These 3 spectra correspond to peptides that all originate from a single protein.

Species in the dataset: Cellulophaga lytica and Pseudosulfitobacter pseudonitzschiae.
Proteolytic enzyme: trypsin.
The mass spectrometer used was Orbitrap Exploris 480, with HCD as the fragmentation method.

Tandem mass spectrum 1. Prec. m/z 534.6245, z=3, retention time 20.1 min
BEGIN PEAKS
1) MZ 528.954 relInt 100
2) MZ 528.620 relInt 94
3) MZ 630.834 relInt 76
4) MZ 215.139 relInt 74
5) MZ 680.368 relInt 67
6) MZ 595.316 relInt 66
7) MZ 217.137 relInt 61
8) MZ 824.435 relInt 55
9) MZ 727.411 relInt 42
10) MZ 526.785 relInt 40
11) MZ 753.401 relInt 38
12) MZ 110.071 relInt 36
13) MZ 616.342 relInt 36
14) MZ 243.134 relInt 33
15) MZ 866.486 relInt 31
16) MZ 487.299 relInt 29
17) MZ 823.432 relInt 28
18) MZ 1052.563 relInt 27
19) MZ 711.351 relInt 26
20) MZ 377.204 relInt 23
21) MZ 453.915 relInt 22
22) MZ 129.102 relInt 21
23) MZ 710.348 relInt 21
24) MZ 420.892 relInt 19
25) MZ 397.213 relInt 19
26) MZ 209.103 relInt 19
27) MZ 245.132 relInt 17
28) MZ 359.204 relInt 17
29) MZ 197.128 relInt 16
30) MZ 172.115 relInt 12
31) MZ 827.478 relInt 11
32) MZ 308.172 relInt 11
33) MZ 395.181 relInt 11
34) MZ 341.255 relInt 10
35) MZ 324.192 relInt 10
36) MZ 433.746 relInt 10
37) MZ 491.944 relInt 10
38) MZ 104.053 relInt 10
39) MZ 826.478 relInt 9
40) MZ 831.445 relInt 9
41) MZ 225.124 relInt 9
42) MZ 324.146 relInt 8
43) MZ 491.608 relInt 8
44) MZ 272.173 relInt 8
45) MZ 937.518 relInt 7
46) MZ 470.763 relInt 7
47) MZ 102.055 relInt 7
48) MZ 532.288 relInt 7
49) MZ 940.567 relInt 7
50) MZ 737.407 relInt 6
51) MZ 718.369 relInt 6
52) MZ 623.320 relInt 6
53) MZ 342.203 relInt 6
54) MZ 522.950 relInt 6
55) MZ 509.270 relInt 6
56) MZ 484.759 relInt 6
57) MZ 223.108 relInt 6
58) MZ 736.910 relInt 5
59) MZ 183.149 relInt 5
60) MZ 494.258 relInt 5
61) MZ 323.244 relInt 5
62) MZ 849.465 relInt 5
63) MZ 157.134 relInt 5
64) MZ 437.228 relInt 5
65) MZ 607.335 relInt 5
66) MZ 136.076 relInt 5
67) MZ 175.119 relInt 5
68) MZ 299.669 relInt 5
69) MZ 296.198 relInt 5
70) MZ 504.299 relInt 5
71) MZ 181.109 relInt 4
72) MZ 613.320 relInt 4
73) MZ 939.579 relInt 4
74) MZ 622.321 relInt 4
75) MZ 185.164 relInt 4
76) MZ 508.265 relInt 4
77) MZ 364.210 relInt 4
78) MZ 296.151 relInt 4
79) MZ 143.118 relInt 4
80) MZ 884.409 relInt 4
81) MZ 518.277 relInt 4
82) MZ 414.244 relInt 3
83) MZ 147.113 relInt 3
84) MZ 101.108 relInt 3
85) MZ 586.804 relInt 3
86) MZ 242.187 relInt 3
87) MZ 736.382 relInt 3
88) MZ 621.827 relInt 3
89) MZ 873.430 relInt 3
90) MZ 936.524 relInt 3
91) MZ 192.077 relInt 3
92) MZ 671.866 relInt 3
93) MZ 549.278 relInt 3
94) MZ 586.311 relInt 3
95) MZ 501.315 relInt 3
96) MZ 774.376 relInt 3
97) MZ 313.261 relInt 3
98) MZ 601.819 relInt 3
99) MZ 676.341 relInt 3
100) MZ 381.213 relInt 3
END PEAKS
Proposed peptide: ELVAHWLHEKSPR (secure, 99%)
Ions assigned: 175.119 [y1], 272.173 [y2], 359.204 [y3], 487.299 [y4], 616.342 [y5], 753.401 [y6], 377.204 [y6^2], 866.486 [y7], 433.746 [y7^2], 1052.563 [y8], 526.785 [y8^2], 595.316 [y9^2], 630.834 [y10^2], 420.892 [y10^3], 680.368 [y11^2], 453.915 [y11^3], 736.910 [y12^2], 491.608 [y12^3], 243.134 [b2], 342.203 [b3], 736.382 [b6], 849.465 [b7], 299.669 [y5-H2O^2], 518.277 [y8-NH3^2], 586.311 [y9-H2O^2], 586.804 [y9-NH3^2], 621.827 [y10-H2O^2], 225.124 [b2-H2O], 324.192 [b3-H2O], 532.288 [b5-H2O], 718.369 [b6-H2O], 831.445 [b7-H2O], 484.759 [b8-H2O^2], 549.278 [b9-H2O^2], 102.055 [a1], 215.139 [a2], 528.620 [precursor-H2O^3], 181.109 [internal AH-CO], 209.103 [internal AH], 296.151 [internal HW-CO], 308.172 [internal VAH], 324.146 [internal HW], 395.181 [internal AHW], 437.228 [internal HWL], 508.265 [internal AHWL], 101.108 [immonium K], 110.071 [immonium H], 491.944 [y12^3 M+1], 528.954 [precursor-H2O^3 M+1], 737.407 [y12^2 M+1]
Likely co-fragmented peptide: KLVPEGIVGR/2 at m/z 534.33, with 242.187 [b2], 341.255 [b3], 501.315 [y5], 727.411 [y7], 826.478 [y8]

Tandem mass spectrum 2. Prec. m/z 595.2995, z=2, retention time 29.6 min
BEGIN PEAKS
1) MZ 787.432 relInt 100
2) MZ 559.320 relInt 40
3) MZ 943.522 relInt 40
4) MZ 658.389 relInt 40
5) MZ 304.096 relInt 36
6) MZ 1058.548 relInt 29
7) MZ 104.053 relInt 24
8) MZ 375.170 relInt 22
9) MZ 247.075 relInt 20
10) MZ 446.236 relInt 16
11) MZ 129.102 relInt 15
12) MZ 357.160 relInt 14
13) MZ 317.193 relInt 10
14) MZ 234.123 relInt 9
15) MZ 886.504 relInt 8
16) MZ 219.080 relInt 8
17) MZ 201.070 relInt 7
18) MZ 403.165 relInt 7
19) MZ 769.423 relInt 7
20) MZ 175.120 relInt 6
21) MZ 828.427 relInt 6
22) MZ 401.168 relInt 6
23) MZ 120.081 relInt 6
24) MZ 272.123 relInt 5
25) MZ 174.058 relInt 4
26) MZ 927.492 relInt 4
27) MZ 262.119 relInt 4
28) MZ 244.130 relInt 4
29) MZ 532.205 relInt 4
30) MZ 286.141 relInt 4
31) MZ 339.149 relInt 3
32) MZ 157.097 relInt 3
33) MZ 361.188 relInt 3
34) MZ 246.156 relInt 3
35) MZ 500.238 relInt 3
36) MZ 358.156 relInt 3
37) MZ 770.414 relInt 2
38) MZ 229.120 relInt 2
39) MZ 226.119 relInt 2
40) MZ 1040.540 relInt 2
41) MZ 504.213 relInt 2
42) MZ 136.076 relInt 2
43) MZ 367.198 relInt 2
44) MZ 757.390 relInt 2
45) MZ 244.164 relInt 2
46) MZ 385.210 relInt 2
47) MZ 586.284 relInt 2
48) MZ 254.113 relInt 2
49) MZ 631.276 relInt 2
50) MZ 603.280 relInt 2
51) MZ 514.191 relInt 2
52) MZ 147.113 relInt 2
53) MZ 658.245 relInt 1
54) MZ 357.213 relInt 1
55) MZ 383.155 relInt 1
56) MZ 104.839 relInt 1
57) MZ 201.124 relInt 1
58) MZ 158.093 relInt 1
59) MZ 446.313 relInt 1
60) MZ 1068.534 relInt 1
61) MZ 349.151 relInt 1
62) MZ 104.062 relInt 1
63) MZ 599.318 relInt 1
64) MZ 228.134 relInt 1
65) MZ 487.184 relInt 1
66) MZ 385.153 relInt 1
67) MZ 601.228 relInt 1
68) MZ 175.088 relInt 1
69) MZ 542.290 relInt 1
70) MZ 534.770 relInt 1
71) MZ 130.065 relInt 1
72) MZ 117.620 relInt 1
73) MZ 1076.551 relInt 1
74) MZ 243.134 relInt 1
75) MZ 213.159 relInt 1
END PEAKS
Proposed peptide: MDGVEVLEAAR (secure, 99%)
Ions assigned: 175.120 [y1], 246.156 [y2], 317.193 [y3], 446.236 [y4], 559.320 [y5], 658.389 [y6], 787.432 [y7], 886.504 [y8], 943.522 [y9], 1058.548 [y10], 247.075 [b2], 304.096 [b3], 403.165 [b4], 532.205 [b5], 631.276 [b6], 158.093 [y1-NH3], 542.290 [y5-NH3], 769.423 [y7-H2O], 385.210 [y7-H2O^2], 1040.540 [y10-H2O], 385.153 [b4-H2O], 219.080 [a2], 375.170 [a4], 504.213 [a5], 603.280 [a6], 129.102 [internal GV-CO], 157.097 [internal GV], 201.124 [internal VE-CO], 213.159 [internal VL], 229.120 [internal VE], 243.134 [internal LE], 272.123 [internal DGV], 286.141 [internal GVE], 401.168 [internal DGVE], 104.053 [immonium M]

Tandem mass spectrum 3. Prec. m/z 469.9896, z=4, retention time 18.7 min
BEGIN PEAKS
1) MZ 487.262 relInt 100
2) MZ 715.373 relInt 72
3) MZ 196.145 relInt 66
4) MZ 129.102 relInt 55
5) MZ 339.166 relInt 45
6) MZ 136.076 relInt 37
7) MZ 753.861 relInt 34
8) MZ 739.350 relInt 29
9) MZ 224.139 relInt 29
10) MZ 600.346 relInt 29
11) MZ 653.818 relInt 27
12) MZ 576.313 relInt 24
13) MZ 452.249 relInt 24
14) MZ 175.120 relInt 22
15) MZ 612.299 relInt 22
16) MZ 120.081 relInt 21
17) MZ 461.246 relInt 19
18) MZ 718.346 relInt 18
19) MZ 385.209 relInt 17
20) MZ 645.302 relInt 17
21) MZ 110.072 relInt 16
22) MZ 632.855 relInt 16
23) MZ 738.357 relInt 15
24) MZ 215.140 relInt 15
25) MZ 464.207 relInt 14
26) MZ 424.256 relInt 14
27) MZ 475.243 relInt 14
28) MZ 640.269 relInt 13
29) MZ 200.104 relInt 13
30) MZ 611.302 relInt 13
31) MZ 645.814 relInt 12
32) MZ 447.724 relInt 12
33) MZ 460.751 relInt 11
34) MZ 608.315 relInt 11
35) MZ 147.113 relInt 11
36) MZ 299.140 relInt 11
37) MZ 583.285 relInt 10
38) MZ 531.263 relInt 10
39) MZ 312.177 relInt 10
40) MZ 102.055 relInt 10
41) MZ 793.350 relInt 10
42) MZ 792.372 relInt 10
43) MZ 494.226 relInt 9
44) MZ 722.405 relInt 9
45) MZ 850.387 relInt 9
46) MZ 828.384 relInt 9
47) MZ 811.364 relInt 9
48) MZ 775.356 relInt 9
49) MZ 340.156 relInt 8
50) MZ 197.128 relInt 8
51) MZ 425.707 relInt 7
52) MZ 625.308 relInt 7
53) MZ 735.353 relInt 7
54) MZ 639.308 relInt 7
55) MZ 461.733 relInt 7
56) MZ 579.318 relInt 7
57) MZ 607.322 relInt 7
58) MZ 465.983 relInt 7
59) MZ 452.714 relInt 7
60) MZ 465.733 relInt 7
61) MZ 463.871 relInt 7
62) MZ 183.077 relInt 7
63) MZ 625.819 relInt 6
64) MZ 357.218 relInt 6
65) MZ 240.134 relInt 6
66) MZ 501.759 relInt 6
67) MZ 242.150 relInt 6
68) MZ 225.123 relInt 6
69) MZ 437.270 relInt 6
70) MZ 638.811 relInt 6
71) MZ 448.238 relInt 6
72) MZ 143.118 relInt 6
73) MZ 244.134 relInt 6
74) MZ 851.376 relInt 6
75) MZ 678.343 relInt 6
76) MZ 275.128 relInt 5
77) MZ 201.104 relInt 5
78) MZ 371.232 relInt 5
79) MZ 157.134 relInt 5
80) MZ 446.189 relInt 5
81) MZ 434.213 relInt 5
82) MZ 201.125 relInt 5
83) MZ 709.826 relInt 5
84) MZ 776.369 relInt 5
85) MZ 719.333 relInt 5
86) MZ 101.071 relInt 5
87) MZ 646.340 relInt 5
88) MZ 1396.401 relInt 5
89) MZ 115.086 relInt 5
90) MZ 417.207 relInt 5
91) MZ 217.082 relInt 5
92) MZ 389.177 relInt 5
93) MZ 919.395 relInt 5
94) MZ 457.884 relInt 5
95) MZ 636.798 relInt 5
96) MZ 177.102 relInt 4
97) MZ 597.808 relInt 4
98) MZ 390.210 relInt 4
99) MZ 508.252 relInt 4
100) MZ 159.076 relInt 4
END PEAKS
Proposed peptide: KEIAEGNFREDLYHR (secure, 99%)
Ions assigned: 175.120 [y1], 312.177 [y2], 475.243 [y3], 625.308 [y9^2], 417.207 [y9^3], 653.818 [y10^2], 718.346 [y11^2], 753.861 [y12^2], 371.232 [b3], 645.302 [b11^2], 709.826 [y11-NH3^2], 240.134 [b2-H2O], 424.256 [b4-H2O], 611.302 [b6-NH3], 636.798 [b11-NH3^2], 465.733 [precursor-NH3^4], 102.055 [immonium E], 110.072 [immonium H], 120.081 [immonium F], 136.076 [immonium Y], 465.983 [precursor-NH3^4 M+1]

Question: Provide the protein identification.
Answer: Putative two component, sigma54 specific, transcriptional regulator (Celly_0328, F0RHQ4, Cellulophaga lytica).

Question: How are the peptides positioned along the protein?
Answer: MDGVEVLEAAR (60-70), ELVAHWLHEKSPR (176-188), KEIAEGNFREDLYHR (287-301).

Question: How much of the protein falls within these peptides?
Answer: 10% of the protein: 39 of 387 residues.